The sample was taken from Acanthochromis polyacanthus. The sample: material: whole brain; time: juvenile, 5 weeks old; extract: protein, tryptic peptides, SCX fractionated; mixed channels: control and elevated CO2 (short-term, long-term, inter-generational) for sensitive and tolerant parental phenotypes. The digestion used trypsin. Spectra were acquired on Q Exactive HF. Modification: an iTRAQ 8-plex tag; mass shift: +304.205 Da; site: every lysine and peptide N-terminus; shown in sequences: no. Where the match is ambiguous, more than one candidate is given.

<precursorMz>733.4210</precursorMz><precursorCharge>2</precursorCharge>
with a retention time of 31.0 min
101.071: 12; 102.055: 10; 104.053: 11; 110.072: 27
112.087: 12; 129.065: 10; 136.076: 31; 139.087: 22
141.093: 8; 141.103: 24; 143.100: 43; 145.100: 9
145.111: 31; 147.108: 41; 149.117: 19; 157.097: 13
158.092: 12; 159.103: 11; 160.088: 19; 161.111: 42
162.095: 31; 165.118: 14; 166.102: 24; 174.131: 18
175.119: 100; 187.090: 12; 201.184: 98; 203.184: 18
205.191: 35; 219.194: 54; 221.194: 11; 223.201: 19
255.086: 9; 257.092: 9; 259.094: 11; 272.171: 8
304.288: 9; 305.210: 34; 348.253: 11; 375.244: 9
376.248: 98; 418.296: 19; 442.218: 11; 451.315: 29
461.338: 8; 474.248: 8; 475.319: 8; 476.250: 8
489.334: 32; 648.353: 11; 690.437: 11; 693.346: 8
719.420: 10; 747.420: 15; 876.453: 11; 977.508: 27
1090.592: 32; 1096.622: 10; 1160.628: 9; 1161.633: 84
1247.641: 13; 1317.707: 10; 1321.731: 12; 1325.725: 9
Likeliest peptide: ALTEVATMVAR
Confidence in the match: 0.99
Modified residues: only the fixed ones
Chemical formula: C56[13C]7H112N17[15N]O19S
Monoisotopic mass: 1464.8277 Da
Error: -0.2 ppm
Cleavages seen: 6 of 10
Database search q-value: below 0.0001
Organism: Acanthochromis polyacanthus
Precursor neutral mass: 1464.827 Da
Stretches of unproven order: A6-A10
Interpreted peaks: {"imm. E": 102.055, "imm. M": 104.053, "imm. R-17": 112.087, "y1-17": 158.092, "y1": 175.119, "intact tag": 305.210, "a1": 348.253, "b1": 376.248, "a2": 461.338, "b2": 489.334, "y6": 648.353, "b4": 719.420, "y7": 747.420, "y8": 876.453, "y9": 977.508, "y10": 1090.592}